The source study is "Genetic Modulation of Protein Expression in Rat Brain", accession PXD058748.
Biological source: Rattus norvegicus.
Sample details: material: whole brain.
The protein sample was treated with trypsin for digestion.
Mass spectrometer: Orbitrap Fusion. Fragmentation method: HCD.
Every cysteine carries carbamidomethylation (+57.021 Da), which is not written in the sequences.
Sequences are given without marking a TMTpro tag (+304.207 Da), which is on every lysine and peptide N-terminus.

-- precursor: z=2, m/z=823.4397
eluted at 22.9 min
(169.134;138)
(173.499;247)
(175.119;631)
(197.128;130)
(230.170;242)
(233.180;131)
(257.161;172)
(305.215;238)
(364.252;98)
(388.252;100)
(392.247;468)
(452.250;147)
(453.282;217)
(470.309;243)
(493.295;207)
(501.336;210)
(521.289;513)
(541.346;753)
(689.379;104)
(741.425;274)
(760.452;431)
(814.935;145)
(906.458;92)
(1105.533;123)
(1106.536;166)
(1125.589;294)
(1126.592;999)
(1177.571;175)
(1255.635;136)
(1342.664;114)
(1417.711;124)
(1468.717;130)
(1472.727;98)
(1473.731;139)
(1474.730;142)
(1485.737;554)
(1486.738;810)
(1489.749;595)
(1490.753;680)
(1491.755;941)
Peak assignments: 175.119 y1; 470.309 y4; 541.346 y5; 741.425 y7; 1125.589 y11; 392.247 b1; 521.289 b2; 689.379 b4; 1105.533 b8; 257.161 y2-NH3; 453.282 y4-NH3; 364.252 a1; 493.295 a2; 305.215 intact tag; 1106.536 b8 13C
Peptide: SEPASEAEAPVVR (high, 99%)
Modified residues: only the fixed ones; Chemical formula: C64[13C]7H117N17[15N]2O25; Theoretical neutral mass: 1644.8644 Da; Explained intensity: 37%; Bond coverage: 7 of 12; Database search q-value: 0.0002